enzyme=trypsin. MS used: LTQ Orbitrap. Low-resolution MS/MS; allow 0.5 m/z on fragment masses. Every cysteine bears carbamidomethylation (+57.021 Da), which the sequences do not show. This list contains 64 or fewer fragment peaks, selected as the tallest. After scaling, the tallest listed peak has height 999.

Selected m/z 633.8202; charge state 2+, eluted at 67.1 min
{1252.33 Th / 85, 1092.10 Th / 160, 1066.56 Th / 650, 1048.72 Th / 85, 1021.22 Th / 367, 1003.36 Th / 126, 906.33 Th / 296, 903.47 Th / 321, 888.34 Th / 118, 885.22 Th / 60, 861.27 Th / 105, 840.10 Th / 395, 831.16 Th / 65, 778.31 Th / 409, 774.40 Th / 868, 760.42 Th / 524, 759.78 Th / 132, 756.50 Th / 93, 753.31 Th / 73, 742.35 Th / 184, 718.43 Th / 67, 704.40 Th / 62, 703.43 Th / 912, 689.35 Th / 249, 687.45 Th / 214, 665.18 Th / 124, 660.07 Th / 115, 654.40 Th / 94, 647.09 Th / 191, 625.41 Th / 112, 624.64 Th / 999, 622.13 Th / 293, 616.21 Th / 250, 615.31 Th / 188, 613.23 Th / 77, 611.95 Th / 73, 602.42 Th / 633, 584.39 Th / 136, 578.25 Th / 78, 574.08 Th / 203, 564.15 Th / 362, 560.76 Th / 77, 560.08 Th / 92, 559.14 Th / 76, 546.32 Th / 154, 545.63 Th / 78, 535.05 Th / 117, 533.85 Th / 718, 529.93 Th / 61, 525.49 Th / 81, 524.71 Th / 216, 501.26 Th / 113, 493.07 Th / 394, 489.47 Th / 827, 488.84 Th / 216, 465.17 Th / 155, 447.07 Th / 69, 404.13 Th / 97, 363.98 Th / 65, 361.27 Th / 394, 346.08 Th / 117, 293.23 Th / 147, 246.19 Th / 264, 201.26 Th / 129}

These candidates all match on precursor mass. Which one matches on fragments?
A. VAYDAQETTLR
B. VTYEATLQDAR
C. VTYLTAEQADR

B
Count of matched b and y ions: 2 for A, 19 for B and 13 for C.

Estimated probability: 0.99
Ion assignments:
201.26	b2
246.19	y2
346.08	b3-H2O
361.27	y3
363.98	b3
465.17	a4
489.47	y4
493.07	b4
533.85	y9^2
546.32	b5-H2O
564.15	b5
584.39	y10^2 or y5-H2O
602.42	y5
624.64	p-H2O^2
665.18	b6
703.43	y6
704.40	y6 iso1
756.50	y7-H2O
760.42	b7-H2O
774.40	y7
778.31	b7
888.34	b8-H2O
903.47	y8
906.33	b8
1003.36	b9-H2O
1066.56	y9